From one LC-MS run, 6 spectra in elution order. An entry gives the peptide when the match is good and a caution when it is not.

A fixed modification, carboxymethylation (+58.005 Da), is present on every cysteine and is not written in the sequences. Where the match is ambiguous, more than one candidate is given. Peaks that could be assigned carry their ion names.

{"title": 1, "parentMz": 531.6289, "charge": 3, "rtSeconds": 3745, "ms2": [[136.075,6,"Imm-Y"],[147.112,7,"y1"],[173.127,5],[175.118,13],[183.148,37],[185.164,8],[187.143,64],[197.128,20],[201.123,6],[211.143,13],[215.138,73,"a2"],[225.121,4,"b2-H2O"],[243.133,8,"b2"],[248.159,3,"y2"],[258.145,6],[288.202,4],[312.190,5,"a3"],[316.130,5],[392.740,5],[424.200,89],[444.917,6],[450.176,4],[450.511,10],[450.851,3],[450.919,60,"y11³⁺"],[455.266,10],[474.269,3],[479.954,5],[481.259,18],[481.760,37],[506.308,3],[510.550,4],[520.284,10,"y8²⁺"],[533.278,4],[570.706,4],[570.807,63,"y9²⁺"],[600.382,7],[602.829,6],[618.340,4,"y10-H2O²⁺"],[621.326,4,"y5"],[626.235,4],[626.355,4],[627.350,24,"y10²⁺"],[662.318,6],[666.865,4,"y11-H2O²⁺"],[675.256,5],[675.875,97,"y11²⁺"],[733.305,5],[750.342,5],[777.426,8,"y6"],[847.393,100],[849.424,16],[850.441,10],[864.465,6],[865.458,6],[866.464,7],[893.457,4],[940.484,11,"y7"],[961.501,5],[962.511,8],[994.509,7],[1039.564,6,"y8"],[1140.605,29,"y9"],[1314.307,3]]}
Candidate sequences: {"EIPITVYRP[+15.9949]M[+15.9949]ITK": "leaning"}

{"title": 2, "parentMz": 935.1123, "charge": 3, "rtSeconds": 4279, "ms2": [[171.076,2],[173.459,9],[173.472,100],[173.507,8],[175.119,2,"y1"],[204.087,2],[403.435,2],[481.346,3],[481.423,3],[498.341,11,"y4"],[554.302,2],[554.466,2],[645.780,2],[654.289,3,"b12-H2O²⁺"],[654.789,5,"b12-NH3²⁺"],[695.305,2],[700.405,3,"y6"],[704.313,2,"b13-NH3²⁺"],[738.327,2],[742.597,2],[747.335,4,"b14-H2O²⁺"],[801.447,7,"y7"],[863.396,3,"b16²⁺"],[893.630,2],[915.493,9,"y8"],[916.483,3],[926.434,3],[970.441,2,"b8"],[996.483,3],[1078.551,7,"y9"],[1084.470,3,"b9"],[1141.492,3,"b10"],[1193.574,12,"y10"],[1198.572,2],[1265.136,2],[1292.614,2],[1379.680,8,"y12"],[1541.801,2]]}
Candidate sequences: {"IQGM[+15.9949]EH[+15.9949]LENGPSVSVDYNTSDPLIR": "doubtful"}

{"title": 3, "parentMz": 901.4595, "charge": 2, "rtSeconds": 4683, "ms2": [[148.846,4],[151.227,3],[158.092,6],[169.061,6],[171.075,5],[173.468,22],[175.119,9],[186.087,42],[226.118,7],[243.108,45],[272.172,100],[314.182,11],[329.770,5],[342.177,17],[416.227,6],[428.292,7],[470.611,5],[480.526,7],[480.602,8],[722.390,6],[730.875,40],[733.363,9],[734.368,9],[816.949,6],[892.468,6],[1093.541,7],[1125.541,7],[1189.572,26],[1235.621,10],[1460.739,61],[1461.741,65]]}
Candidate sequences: unknown

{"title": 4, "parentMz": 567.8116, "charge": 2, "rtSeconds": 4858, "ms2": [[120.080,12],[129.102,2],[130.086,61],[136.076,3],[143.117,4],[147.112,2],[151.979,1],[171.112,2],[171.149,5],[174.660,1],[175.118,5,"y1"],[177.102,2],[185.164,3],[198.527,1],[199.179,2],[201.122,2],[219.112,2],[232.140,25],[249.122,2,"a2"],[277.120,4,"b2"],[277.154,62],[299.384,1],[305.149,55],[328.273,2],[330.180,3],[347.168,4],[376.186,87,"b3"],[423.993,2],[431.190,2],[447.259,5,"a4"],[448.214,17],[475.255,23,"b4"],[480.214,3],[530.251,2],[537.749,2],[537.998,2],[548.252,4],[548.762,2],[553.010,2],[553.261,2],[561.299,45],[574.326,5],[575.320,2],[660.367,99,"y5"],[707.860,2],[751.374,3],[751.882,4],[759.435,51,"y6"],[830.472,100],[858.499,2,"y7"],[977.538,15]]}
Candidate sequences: {"IM[+31.9898]VVKDIER": "leaning"}

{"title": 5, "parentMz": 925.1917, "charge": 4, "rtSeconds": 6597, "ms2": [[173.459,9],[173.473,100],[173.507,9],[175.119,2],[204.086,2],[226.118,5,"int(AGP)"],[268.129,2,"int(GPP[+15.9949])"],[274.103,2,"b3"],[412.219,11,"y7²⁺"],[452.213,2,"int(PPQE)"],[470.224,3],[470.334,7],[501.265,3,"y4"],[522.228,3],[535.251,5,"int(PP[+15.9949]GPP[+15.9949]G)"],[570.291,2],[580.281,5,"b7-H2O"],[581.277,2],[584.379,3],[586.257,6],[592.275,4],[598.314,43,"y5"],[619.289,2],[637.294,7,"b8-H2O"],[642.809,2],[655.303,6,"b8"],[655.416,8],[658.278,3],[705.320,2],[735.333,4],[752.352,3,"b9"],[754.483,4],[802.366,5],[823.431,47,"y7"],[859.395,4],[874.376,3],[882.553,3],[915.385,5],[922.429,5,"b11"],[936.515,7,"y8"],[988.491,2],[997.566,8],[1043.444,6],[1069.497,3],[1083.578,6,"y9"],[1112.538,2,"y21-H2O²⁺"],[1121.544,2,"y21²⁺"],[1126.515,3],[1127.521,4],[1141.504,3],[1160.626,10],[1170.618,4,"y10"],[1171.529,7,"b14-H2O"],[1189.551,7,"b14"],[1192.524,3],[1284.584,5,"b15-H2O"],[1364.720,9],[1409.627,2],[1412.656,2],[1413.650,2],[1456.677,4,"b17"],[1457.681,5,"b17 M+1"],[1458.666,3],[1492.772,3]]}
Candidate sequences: {"TGDAGPVGPP[+15.9949]GPP[+15.9949]GP[+15.9949]PGP[+15.9949]PGPPSGGFDFSFLPQPPQEK": "doubtful", "TGDAGPVGPP[+15.9949]GP[+15.9949]PGP[+15.9949]PGPP[+15.9949]GPPSGGFDFSFLPQPPQEK": "doubtful", "TGDAGPVGPP[+15.9949]GP[+15.9949]PGPP[+15.9949]GP[+15.9949]PGPPSGGFDFSFLPQPPQEK": "doubtful"}
Positional isomers that this scan does not fully resolve.

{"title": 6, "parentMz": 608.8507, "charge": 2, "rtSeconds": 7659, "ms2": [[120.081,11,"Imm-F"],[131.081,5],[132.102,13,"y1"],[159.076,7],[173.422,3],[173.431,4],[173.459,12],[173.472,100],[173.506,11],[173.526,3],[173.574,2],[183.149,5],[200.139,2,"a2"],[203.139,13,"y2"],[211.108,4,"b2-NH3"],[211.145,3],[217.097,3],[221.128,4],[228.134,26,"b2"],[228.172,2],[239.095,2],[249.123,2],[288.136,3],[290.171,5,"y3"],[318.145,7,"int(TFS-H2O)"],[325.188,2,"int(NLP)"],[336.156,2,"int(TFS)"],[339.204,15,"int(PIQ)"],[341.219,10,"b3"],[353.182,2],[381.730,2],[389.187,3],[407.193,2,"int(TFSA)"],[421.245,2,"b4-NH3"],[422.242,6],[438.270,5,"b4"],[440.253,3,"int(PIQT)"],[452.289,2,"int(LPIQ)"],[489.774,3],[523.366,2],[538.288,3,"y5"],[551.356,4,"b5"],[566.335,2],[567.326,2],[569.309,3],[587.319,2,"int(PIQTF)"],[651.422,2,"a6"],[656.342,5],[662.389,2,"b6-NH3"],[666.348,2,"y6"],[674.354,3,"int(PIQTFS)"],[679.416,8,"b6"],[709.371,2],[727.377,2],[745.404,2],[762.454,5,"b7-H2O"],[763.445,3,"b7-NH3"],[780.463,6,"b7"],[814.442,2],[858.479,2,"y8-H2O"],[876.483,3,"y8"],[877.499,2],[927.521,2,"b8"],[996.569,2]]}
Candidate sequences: {"INLPIQTFSAL": "confident"}
PTMs: none
Calculated mass: 1215.6863 Da
Precursor mass error: +0.4 ppm
Order not fixed by the main ion series: I1-N2

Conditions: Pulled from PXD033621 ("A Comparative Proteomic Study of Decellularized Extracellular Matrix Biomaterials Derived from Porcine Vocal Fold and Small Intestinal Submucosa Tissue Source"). The sample was prepared from Sus scrofa. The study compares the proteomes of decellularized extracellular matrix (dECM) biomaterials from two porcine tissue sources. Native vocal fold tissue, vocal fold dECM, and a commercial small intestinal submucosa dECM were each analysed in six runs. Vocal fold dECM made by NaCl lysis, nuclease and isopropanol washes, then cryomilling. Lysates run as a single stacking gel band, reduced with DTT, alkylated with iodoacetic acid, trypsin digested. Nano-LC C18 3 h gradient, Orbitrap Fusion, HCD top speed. Protein digestion was performed with trypsin. Instrument = Orbitrap Fusion.